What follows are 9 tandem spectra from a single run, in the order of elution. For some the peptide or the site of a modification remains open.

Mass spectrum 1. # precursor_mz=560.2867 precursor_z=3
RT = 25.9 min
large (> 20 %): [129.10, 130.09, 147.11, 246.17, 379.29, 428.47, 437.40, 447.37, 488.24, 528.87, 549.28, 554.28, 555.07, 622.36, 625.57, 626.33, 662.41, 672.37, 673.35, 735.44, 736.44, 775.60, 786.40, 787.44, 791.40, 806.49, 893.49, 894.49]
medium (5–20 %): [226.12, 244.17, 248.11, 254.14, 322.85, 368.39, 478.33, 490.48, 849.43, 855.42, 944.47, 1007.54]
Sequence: ERSDALNSAIDKMTK [very strong]
Monoisotopic mass: 1677.8356 Da
Backbone bonds with an ion: 11 of 14
Labelled peaks:
* 147.11 = y1
* 248.11 = y2
* 379.29 = y3
* 254.14 = y4^2
* 622.36 = y5
* 735.44 = y6
* 806.49 = y7
* 893.49 = y8
* 447.37 = y8^2
* 1007.54 = y9
* 775.60 = y14^2
* 488.24 = b4
* 672.37 = b6
* 786.40 = b7
* 437.40 = b8^2
* 944.47 = b9
* 129.10 = y1-H2O
* 855.42 = b8-H2O
* 368.39 = y6^2 or y10-H2O^3
* 554.28 = p-H2O^3
* 673.35 = b6 M+1
* 736.44 = y6 M+1
* 894.49 = y8 M+1

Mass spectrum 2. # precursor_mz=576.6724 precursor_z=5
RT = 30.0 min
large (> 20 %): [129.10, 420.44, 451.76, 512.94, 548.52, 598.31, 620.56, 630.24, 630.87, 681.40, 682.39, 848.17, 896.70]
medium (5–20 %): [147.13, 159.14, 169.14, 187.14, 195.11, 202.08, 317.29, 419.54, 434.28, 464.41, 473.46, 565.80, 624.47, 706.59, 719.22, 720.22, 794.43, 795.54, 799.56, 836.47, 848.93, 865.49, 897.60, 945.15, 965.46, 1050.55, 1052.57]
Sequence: DGKDESSNSAPPPWSHHGQALGGSYGLK [strong]
Monoisotopic mass: 2878.3270 Da
Backbone bonds with an ion: 13 of 27
Labelled peaks:
* 147.13 = y1
* 317.29 = y3
* 624.47 = y6
* 681.40 = y7
* 794.43 = y8
* 865.49 = y9
* 1050.55 = y11
* 706.59 = y14^2
* 799.56 = y15^2
* 848.17 = y16^2
* 565.80 = y16^3
* 896.70 = y17^2
* 598.31 = y17^3
* 945.15 = y18^2
* 719.22 = b7
* 129.10 = y1-H2O
* 159.14 = Imm-W
* 682.39 = y7 M+1

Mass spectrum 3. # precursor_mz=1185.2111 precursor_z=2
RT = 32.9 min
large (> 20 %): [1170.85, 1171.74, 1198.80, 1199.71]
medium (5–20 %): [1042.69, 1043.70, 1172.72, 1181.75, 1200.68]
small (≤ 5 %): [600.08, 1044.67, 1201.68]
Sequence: KLIIYLTILAGTALVTHSSVQK [weak]
Labelled peaks:
* 1170.85 = y11
* 1181.75 = b11-H2O
* 1171.74 = y11 M+1

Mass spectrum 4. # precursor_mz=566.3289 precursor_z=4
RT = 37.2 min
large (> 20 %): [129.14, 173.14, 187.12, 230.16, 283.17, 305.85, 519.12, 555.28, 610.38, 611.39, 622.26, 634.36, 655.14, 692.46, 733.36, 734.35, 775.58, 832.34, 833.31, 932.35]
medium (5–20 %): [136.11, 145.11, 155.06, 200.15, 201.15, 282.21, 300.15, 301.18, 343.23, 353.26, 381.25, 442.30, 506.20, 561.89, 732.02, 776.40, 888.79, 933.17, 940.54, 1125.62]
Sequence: ATQVSLLSARPEVATKPAVPAR [strong]
Monoisotopic mass: 2261.2856 Da
Backbone bonds with an ion: 10 of 21
Labelled peaks:
* 343.23 = y3
* 442.30 = y4
* 610.38 = y6
* 305.85 = y6^2
* 732.02 = y14^2
* 775.58 = y15^2
* 832.34 = y16^2
* 555.28 = y16^3
* 888.79 = y17^2
* 932.35 = y18^2
* 655.14 = y19^3
* 173.14 = b2
* 155.06 = b2-H2O
* 283.17 = b3-H2O
* 145.11 = a2
* 561.89 = p-H2O^4
* 611.39 = y6 M+1

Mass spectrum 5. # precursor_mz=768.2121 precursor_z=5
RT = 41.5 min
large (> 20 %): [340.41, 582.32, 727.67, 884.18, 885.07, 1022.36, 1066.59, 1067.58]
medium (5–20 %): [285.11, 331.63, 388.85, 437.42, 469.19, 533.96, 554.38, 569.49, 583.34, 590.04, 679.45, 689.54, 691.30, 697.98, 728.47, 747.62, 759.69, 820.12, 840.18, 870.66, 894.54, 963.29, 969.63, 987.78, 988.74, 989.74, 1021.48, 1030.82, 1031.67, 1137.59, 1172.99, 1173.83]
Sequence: TNRPLPPPPSQRPAEQPPVVGQVQEAPSIGLNNSHK [strong]
Monoisotopic mass: 3836.0082 Da
Backbone bonds with an ion: 15 of 35
Labelled peaks:
* 969.63 = y9
* 1066.59 = y10
* 533.96 = y10^2
* 1137.59 = y11
* 569.49 = y11^2
* 697.98 = y13^2
* 747.62 = y14^2
* 840.18 = y16^2
* 987.78 = y19^2
* 691.30 = y20^3
* 469.19 = b4
* 582.32 = b5
* 679.45 = b6
* 340.41 = b6^2
* 388.85 = b7^2
* 437.42 = b8^2
* 820.12 = b15^2
* 884.18 = b16^2
* 1030.82 = b19^2
* 1172.99 = b22^2
* 554.38 = a5
* 1021.48 = y29^3 or b19-H2O^2
* 583.34 = b5 M+1
* 1067.58 = y10 M+1

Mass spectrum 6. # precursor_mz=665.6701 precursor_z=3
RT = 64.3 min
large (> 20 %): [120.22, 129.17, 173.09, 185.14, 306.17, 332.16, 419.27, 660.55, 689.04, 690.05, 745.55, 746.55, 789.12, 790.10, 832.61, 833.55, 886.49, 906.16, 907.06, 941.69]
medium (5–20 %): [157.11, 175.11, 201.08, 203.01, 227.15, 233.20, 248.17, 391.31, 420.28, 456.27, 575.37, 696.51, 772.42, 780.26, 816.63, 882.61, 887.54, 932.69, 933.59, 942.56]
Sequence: LAFSSLGGECGESLAELRR [strong]
Monoisotopic mass: 1993.9891 Da
Backbone bonds with an ion: 8 of 18
Labelled peaks:
* 175.11 = y1
* 660.55 = y12^2
* 689.04 = y13^2
* 745.55 = y14^2
* 789.12 = y15^2
* 832.61 = y16^2
* 906.16 = y17^2
* 941.69 = y18^2
* 185.14 = b2
* 332.16 = b3
* 419.27 = b4
* 932.69 = y18-H2O^2
* 391.31 = a4
* 157.11 = a2 or y1-H2O
* 120.22 = Imm-F

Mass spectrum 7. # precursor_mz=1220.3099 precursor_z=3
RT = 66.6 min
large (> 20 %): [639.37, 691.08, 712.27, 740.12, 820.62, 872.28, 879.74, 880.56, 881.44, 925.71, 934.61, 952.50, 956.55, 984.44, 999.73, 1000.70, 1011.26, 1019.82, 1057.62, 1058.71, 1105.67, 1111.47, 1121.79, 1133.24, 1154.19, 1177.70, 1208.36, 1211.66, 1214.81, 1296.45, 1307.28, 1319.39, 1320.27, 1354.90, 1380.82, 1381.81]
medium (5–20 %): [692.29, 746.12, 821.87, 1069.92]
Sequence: SISYSSQKAPSGVSETEEVALQPLLTPKDEVQLK [weak]
Labelled peaks:
* 956.55 = y8
* 1057.62 = y9
* 1380.82 = y12
* 952.50 = b9
* 934.61 = b18^2
* 984.44 = b19^2
* 1019.82 = b20^2
* 925.71 = b18-H2O^2
* 1058.71 = y9 M+1
* 1381.81 = y12 M+1

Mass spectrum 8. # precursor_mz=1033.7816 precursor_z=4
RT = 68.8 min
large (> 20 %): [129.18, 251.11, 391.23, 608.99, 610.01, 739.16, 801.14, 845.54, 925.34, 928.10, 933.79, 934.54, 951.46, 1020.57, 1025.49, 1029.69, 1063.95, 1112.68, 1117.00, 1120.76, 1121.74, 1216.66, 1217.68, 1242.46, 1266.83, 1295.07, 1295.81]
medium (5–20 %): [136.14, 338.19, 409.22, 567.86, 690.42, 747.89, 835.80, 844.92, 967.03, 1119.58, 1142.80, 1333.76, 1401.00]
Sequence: LHSAPGLDLSKPLTAEMEHVLYEPSTVPVSQDSSNVRK [strong]
Monoisotopic mass: 4131.0947 Da
Backbone bonds with an ion: 9 of 37
Labelled peaks:
* 690.42 = y6
* 1020.57 = y9
* 1119.58 = y10
* 801.14 = y15^2
* 1295.07 = y36^3
* 251.11 = b2
* 338.19 = b3
* 409.22 = b4
* 1063.95 = b20^2
* 1120.76 = b21^2
* 1266.83 = b23^2
* 844.92 = b23^3
* 129.18 = y1-H2O
* 391.23 = b4-H2O
* 608.99 = b12^2 or y11^2
* 1216.66 = y11 or b12
* 1029.69 = p-H2O^4
* 136.14 = Imm-Y

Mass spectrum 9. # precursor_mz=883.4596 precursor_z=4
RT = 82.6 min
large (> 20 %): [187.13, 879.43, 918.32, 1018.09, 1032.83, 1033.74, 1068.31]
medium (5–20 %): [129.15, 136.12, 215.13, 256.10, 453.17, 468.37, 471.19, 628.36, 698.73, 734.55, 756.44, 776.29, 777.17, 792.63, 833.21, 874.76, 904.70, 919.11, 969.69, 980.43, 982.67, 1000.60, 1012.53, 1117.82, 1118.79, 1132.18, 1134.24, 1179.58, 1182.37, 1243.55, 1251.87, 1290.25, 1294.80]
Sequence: HSELTEEKTLEVATQAVLSVRDPQLPCPGLNR [strong]
Monoisotopic mass: 3529.8199 Da
Backbone bonds with an ion: 8 of 31
Labelled peaks:
* 756.44 = y7
* 833.21 = y15^2
* 918.32 = y17^2
* 1032.83 = y19^2
* 1068.31 = y20^2
* 1117.82 = y21^2
* 1182.37 = y22^2
* 1132.18 = y31^3
* 698.73 = b12^2
* 734.55 = b13^2
* 980.43 = y9-NH3

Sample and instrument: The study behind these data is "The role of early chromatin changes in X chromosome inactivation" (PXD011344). Biological source: Mus musculus. Nuclear extracts, anti-FLAG M2 magnetic bead IP, on-bead trypsin/LysC digestion, C18 StageTip desalting; nano-LC on 50 cm C18 column, 100 min gradient, Orbitrap Fusion with HCD fragmentation and ion trap MS2; label-free quantification. Sample conditions: strain: TX1072 female embryonic stem cell line or derived clone; material: embryonic stem cell nuclear extract; extract: anti-FLAG immunoprecipitation, on-bead digest. Protease used: trypsin. Spectra from Orbitrap Fusion, fragmentation method HCD. Low-resolution MS/MS; allow 0.5 m/z on fragment masses.